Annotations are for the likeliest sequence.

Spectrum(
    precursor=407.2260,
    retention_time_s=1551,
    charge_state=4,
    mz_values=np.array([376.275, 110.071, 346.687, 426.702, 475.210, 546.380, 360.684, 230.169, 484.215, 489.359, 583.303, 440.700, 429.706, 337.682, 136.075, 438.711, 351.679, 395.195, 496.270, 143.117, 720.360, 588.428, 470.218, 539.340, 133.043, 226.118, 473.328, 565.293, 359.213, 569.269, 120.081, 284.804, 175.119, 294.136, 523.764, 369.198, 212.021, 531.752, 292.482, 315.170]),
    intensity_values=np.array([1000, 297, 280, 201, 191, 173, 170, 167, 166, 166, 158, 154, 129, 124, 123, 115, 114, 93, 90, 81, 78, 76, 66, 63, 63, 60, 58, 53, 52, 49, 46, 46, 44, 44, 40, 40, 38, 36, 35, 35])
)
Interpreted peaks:
m/z 110.071: immonium H
m/z 133.043: immonium C(cam)
m/z 230.169: intact tag
m/z 294.136: b5 3+
m/z 351.679: b4-H2O 2+
m/z 359.213: b1
m/z 360.684: b4 2+
m/z 376.275: y1
m/z 440.700: b5 2+
m/z 475.210: b6-H2O 2+
m/z 484.215: b6 2+
m/z 489.359: y2
m/z 496.270: b2
m/z 531.752: b7-H2O 2+
m/z 546.380: y3
m/z 565.293: b3-H2O
m/z 569.269: b8 2+
m/z 583.303: b3
m/z 720.360: b4
ID: (+229.16)-EHSHC(+57.02)SLGIK(+229.16)
Chance of being right: 99%
Elemental formula: C64[13C]8H118N18[15N]2O20S; Calculated monoisotopic mass: 1624.8761 Da; Error: -0.7 ppm; Explained intensity: 64%; Bond coverage: 9 of 9; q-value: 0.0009; From protein: Acyl-coenzyme A synthetase ACSM2, mitochondrial (Acsm2, Q8K0L3); Organism: Mus musculus; Observed mass: 1624.875 Da; Order not fixed by the main ion series: none

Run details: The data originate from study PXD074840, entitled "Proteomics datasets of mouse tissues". The sample derives from Mus musculus. Sample details: strain: C57BL/6N; sex: male and female mixed in TMT set. The sample was digested using trypsin. Mass spectrometer: Orbitrap Exploris 240. Fragmentation method: HCD.